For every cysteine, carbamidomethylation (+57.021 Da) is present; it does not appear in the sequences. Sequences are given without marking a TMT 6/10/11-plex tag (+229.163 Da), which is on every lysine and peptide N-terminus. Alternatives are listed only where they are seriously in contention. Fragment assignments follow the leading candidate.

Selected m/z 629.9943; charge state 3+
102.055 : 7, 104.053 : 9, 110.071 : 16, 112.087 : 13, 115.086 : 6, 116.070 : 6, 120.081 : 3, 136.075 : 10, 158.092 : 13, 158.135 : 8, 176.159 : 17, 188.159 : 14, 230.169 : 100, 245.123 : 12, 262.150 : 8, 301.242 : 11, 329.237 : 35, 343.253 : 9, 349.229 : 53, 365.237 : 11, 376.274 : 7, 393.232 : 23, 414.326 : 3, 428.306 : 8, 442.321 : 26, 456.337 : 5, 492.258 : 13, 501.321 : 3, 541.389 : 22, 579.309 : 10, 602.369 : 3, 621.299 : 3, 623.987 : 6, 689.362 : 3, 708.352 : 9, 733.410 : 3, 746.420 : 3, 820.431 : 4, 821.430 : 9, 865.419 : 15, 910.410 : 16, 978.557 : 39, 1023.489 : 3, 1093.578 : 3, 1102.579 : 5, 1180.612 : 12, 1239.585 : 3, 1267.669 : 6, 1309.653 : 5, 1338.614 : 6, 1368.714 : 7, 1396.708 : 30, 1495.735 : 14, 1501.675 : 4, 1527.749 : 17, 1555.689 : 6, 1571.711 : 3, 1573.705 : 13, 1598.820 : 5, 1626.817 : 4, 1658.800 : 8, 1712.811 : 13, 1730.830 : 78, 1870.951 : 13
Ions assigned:
262.150 y2
492.258 y4
621.299 y5
978.557 y6
1093.578 y7
1180.612 y8
1309.653 y9
1495.735 y10
393.232 b1
579.309 b2
708.352 b3
910.410 b5
1267.669 b6
1396.708 b7
1527.749 b8
1626.817 b9
158.092 y1-NH3
245.123 y2-NH3
365.237 a1
1368.714 a7
1598.820 a9
623.987 parent-H2O³⁺
689.362 internal ESDK
102.055 Imm-E
104.053 Imm-M
112.087 Imm-R-NH3
136.075 Imm-Y
230.169 cleaved tag
Ranked matches:
  YWESDKEMVSR (99%)
Precursor error: +0.4 ppm | Cleavages seen: 9 of 10 | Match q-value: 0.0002 | Protein: alkaline phosphatase (NEMVEDRAFT_v1g162264, A7RSL3) | Protein positions: 190-200 | Protein's organism: Nematostella vectensis

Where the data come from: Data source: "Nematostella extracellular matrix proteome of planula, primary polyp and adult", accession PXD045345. Source species: Nematostella vectensis. Recorded for this sample: material: decellularized mesoglea (extracellular matrix). Digest: trypsin. Spectrometer: Q Exactive.